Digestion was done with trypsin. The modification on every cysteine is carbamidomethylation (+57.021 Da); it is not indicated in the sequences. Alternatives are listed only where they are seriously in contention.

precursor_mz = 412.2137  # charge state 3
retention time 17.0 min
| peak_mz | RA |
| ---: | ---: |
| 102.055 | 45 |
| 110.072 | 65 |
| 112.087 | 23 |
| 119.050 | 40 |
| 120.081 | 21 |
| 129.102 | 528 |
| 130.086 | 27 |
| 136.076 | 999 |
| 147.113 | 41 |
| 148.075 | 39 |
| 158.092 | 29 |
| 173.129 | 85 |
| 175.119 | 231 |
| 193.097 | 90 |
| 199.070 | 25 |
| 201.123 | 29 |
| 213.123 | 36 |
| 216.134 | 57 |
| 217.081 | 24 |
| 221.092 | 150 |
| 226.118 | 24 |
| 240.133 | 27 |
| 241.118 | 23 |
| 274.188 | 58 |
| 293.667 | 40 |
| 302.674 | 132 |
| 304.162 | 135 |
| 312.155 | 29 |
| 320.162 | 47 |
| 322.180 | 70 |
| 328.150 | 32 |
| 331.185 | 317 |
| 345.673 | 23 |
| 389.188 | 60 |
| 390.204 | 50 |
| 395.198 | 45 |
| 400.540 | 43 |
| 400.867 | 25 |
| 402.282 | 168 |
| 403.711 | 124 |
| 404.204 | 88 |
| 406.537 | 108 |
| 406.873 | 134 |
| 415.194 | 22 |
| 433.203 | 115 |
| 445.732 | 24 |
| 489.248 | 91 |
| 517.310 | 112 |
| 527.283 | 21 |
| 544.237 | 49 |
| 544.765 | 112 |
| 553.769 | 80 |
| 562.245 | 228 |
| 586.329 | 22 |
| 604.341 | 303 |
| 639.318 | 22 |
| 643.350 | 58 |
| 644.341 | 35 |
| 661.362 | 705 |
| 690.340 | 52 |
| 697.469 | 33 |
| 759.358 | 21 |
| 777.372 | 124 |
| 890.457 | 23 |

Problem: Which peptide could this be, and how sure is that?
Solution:
1. KESLSKEEER (0.99)

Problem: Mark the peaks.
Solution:
ion	m/z
imm E	102.055
imm R-NH3	112.087
y1-NH3	158.092
y1	175.119
b2-H2O	240.133
b2-NH3	241.118
y2	304.162
b3-NH3	328.150
y5^2	345.673
y6^2	389.188
prec-NH3^3	406.537
prec-NH3^3 isotope	406.873
y3-H2O	415.194
y3	433.203
y7^2	445.732
y8^2	489.248
b5-H2O	527.283
y4-H2O	544.237
y9-H2O^2	544.765
y9^2	553.769
y4	562.245
y5	690.340
y6-H2O	759.358
y6	777.372
y7	890.457
Another precursor seems to contribute: YGSDKVR/2 at m/z 412.72, with b2 221.092, y2 274.188, y3 402.282, y4 517.310, y5 604.341, y6 661.362